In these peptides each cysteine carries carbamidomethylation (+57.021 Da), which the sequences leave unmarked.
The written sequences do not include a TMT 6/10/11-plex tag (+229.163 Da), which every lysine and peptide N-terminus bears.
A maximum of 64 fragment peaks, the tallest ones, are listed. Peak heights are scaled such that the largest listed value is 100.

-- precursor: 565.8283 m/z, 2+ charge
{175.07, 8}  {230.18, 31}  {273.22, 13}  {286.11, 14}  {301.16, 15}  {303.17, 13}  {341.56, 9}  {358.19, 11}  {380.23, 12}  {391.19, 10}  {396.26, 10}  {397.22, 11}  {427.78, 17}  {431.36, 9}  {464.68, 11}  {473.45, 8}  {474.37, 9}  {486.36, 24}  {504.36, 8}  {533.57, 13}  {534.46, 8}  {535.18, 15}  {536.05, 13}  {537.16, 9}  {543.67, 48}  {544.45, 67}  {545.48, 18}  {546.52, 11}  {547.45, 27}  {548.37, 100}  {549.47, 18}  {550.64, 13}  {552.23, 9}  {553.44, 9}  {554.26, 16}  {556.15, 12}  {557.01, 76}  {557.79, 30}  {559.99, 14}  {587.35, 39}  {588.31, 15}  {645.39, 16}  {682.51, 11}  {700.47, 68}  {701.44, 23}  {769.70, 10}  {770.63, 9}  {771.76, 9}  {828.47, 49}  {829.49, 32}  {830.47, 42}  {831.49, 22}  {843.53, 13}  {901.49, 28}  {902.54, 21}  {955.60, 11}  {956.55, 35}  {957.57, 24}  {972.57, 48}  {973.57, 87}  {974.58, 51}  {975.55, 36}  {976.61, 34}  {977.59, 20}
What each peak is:
175.07,y1
273.22,a1
301.16,b1
303.17,y2
358.19,b2
431.36,y3
486.36,b3
544.45,y4
545.48,y4 iso1
557.01,precursor-H2O++
587.35,b4
588.31,b4 iso1
645.39,y5
682.51,b5-H2O
700.47,b5
701.44,b5 iso1
828.47,b6
829.49,b6 iso1
830.47,y7
831.49,y7 iso1
956.55,b7
957.57,b7 iso1
Assignment: AGQTLQQR
Certainty: confident
Chemical formula: C44[13C]4H84N15[15N]O15; Precursor error: +1.2 ppm; Share of listed intensity explained: 41%; Protein match: Fatty acyl-CoA reductase 2 (FAR2, Q96K12); Residues whose order the peaks leave open: none

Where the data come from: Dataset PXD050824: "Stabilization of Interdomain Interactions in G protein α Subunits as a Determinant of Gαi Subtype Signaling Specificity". The sample material stems from Homo sapiens. The peptides result from digestion with trypsin. Instrument: Orbitrap Fusion; fragmentation: CID. Fragment masses are of low resolution, good to about 0.5 m/z.